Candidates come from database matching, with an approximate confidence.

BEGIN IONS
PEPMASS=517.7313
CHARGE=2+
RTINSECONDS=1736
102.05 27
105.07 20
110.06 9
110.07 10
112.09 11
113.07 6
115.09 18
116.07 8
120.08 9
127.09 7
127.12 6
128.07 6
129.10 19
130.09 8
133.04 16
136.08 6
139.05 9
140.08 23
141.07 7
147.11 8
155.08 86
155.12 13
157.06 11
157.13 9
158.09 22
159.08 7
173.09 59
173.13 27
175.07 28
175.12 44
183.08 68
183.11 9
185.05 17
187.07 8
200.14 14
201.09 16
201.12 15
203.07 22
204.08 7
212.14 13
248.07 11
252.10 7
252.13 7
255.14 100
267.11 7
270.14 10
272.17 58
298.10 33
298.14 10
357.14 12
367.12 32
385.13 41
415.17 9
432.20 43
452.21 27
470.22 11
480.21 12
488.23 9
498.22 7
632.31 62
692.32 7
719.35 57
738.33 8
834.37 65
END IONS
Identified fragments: y1 +R 175.12, y2 +P 272.17, y3 +C[+57.0215] 432.20, y5 +IS 632.31, y6 +S 719.35, y7 +D 834.37, b2 +EA 201.09, y1-17 158.09, y2-17 255.14, y3-17 415.17, b2-18 183.08, b3-18 298.10, b4-18 385.13, b5-18 498.22, a1 102.05, a2 173.09, int. AD-28 159.08, int. SI-28 173.13, int. DS-28 175.07, int. SI-18 183.11, int. DS-18 185.05, int. AD 187.07, int. SI 201.12, int. DS 203.07, int. SC[+57.0215] 248.07, immonium R-17 112.09, immonium C(cam) 133.04
Sequence: EADSISC[+57.0215]PR
Probability correct: 0.99
Other candidates: none in contention
Monoisotopic mass: 1033.4499 Da | Precursor error: -1.7 ppm | Explained intensity: 64% | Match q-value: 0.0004 | Neutral mass: 1033.448 Da | Order not shown by the fragments: E1-A2, I5-S6

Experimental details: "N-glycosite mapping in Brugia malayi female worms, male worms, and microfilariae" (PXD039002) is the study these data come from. The sample was taken from Brugia malayi. Sample details: material: microfilariae; time: microfilariae; treatment: PNGase F deglycosylation in 18O water; extract: total tryptic peptides (no enrichment). Digestion was done with trypsin. Fragmentation by HCD; spectra measured on Q Exactive.